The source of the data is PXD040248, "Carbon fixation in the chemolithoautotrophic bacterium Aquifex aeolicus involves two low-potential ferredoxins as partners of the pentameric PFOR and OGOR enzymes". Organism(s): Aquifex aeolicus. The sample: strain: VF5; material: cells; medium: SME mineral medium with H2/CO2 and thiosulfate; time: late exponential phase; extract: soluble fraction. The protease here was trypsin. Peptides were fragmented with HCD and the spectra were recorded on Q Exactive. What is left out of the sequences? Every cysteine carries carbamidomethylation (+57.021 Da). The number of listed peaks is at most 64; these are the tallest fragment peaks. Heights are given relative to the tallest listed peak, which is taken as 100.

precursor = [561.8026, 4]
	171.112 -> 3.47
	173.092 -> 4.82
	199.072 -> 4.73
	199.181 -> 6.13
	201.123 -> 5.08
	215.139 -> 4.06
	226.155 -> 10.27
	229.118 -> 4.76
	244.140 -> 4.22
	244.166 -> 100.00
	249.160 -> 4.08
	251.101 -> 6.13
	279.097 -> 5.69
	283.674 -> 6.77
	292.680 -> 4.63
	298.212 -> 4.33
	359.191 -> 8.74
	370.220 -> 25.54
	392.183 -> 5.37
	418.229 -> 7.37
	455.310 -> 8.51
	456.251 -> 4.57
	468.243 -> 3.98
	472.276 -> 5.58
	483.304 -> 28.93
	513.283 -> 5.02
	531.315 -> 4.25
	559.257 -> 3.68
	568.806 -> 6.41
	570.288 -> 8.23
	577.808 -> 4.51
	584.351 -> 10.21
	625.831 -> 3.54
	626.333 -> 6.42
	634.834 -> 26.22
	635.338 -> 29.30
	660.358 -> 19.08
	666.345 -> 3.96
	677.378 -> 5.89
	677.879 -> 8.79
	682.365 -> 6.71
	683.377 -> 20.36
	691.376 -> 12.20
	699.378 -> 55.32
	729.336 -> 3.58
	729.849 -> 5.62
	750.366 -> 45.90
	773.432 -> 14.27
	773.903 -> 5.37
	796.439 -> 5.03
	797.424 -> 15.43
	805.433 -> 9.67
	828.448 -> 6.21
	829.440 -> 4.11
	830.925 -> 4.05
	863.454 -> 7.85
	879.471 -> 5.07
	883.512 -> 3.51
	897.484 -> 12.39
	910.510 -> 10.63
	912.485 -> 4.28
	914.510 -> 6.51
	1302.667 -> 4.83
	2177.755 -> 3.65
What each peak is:
244.166 y2
359.191 y3
472.276 y4
635.338 y5
750.366 y6
863.454 y7
830.925 y14^2
370.220 b3
483.304 b4
584.351 b5
292.680 b5^2
699.378 b6
796.439 b7
897.484 b8
577.808 b10^2
634.834 b11^2
691.376 b12^2
805.433 b14^2
226.155 y2-H2O
283.674 b5-H2O^2
879.471 b8-H2O
568.806 b10-H2O^2
625.831 b11-H2O^2
455.310 a4
201.123 int. LD-CO
215.139 int. IT
229.118 int. LD
251.101 int. DY-CO
279.097 int. DY
392.183 int. LDY
570.288 int. PTKEN
683.377 int. PTKENL
Plausible peptides: {"RVNITDPTKENLLDYIDPK": "99%"}
Modified residues: none; Precursor mass error: +0.7 ppm; Backbone bonds with an ion: 14 of 18; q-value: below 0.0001; Order not shown by the fragments: R1-N3, K9-E10, P18-K19